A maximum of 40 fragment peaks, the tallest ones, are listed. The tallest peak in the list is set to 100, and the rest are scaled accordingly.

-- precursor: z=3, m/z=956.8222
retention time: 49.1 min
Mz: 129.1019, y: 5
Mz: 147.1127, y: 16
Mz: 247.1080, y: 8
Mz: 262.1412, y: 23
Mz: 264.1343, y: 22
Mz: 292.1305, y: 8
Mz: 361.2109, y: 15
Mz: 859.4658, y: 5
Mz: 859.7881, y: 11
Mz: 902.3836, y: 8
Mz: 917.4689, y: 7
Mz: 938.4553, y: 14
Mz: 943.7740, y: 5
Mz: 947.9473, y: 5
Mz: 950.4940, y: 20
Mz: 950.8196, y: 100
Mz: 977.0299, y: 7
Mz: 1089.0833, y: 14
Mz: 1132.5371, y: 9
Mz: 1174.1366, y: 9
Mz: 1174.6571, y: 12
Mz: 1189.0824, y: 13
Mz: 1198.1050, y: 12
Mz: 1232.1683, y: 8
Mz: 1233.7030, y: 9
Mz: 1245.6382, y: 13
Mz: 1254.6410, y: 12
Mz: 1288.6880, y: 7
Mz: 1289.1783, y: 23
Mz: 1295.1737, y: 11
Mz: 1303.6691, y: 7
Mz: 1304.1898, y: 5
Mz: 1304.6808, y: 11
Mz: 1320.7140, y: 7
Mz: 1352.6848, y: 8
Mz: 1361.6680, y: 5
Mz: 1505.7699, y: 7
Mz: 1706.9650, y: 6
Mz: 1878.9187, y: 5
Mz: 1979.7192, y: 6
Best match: QYNDGLSHFVISSVSPTRYELIVDK isolated at M+1 [favoured]; or QYN(+0.98)DGLSHFVISSVSPTRYELIVDK [outside chance]
Protein match: Laminin subunit alpha-4 (LAMA4, Q16363) | Location: 1306-1330
Fragment annotation, taking the likeliest candidate: y_1-H2O (129.1019), y_1 (147.1127), y_2 (262.1412), a_2 (264.1343), b_2 (292.1305), y_3 (361.2109), parent-H2O 3+ (950.4940), parent-NH3 3+ (950.8196), y_17 2+ (977.0299), y_19 2+ (1089.0833), b_20-NH3 2+ (1132.5371), y_21 2+ (1174.1366), b_21-NH3 2+ (1189.0824), y_10 (1233.7030), b_22-NH3 2+ (1245.6382), y_23 2+ (1288.6880), b_23-NH3 2+ (1295.1737), b_23 2+ (1303.6691), y_11 (1320.7140), b_24-NH3 2+ (1352.6848), b_12 (1361.6680), y_15 (1706.9650)

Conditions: Sample source (organism): Homo sapiens. The peptides come from proteins digested with trypsin. Tandem mass spectra were obtained by HCD.